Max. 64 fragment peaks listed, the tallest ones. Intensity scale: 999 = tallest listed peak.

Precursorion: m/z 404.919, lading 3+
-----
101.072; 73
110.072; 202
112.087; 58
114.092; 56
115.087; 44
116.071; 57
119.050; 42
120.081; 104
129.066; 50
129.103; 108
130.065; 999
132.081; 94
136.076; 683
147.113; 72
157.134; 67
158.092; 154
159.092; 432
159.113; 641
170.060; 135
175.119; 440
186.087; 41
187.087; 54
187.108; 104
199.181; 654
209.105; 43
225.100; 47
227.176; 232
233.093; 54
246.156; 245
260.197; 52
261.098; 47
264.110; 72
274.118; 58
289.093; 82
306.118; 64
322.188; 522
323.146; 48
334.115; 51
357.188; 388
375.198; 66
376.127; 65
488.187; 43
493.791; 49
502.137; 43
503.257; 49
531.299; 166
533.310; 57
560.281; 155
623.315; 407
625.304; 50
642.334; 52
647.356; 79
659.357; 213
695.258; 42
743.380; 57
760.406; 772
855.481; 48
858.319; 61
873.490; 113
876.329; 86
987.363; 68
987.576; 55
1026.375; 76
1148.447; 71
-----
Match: LLLLTQNNKR, probability 99%
Modifications: none
Elemental formula: C53H97N17O15
Backbone bonds with an ion: 6 of 9
Source protein: Protein kinase A regulatory subunit (Tb11.02.2210, Q385V6)
Observed mass: 1211.735 Da
Matched peaks: 175.119: y1, 531.299: y4, 659.357: y5, 760.406: y6, 873.490: y7, 493.791: y8^2, 227.176: b2, 158.092: y1-17, 642.334: y5-17, 743.380: y6-17, 855.481: y7-18, 199.181: a2, 357.188: NNK internal, 101.072: imm. Q, 112.087: imm. R-17

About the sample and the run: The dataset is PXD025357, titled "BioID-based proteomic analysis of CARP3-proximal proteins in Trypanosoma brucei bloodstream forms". organism=Trypanosoma brucei. Recorded for this sample: material: cells; time: bloodstream form. Protein digestion was performed with trypsin. These spectra were measured on Q Exactive. These are deconvoluted peaks, so an ion of higher charge, the precursor included, can appear at its 1+ m/z.